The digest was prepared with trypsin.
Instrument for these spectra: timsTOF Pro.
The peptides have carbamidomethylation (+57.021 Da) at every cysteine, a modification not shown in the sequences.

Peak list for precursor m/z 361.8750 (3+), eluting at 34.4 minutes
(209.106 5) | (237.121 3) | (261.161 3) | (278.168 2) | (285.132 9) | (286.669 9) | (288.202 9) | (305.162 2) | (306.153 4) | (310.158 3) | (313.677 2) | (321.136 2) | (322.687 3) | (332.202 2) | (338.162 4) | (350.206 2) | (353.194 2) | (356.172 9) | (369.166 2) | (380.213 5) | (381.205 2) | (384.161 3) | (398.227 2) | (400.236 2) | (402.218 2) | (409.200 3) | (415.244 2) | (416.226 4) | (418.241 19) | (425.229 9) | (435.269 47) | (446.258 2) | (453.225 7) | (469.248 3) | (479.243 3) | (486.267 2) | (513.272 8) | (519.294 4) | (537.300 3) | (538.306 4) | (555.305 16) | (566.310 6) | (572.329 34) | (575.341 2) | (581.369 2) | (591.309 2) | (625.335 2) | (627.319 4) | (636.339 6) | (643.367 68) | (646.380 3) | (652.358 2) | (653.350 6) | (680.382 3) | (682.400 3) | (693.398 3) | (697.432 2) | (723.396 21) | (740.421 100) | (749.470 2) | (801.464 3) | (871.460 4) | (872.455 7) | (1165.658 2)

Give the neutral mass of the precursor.
1082.603 Da, from (m/z − 1.00728) × 3.

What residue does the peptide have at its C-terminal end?
That is arginine (R).

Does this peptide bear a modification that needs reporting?
None to report.

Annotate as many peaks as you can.
288.202 = y_2; 435.269 = y_3; 572.329 = y_4; 286.669 = y_4^2+; 643.367 = y_5; 740.421 = y_6; 871.460 = y_7; 418.241 = y_3-NH3; 555.305 = y_4-NH3; 313.677 = y_5-NH3^2+; 723.396 = y_6-NH3; 261.161 = internal FL; 285.132 = internal HF; 306.153 = internal PAH; 356.172 = internal AHF; 453.225 = internal PAHF; 566.310 = internal PAHFL

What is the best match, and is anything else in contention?
1) IVMPAHFLR - near certain, 99%

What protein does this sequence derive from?
Acyl-[acyl-carrier-protein] desaturase (SAMN05444388_108145, A0A1M6PN58), residues 233 to 241; the same sequence is also encoded elsewhere (other genes: 1).